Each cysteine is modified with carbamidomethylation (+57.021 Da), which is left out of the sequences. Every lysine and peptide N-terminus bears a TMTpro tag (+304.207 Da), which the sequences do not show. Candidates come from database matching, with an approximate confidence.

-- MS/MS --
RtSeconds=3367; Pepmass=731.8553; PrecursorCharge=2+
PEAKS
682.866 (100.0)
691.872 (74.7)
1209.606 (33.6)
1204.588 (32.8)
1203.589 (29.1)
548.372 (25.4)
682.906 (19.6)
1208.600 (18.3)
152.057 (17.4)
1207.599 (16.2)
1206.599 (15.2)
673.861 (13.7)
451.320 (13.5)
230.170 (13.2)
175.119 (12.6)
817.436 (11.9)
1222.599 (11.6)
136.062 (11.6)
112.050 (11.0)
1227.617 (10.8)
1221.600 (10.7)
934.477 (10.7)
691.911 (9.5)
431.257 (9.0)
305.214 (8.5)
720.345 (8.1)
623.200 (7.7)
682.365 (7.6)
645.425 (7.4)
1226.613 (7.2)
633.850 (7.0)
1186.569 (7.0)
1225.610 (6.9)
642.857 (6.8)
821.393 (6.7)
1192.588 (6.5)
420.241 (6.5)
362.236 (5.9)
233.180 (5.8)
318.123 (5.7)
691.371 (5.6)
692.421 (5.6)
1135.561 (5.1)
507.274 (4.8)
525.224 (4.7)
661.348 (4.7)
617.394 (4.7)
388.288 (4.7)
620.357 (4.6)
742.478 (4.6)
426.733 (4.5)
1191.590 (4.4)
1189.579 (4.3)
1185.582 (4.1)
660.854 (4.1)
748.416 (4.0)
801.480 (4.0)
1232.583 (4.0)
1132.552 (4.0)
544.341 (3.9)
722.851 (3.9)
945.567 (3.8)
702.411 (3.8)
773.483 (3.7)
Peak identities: 175.12 = y1, 720.35 = y6, 821.39 = y7, 934.48 = y8, 362.24 = b1, 318.12 = y2-NH3, 431.26 = b2-H3PO4, 544.34 = b3-H3PO4, 702.41 = b5-H3PO4, 801.48 = b6-H3PO4, 682.87 = precursor-H3PO4 2+, 722.85 = precursor-H2O 2+, 305.21 = cleaved tag
First choice: GS[+79.9663]LTGVQTCR
Posterior probability: 99%
PTMs: phosphorylation on S2
Intensity explained: 24%
Cleavages seen: 5 of 9
Taxon: Mus musculus
Neutral mass: 1461.696 Da
Order not shown by the fragments: G5-C9

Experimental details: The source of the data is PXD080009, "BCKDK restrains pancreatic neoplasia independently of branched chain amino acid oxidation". Species sampled: Mus musculus. Recorded for this sample: material: pancreas tissue; extract: phosphopeptide enrichment (Fe-NTA). Protease: trypsin. The mass spectrometer used was Orbitrap Fusion Lumos, with HCD as the fragmentation method.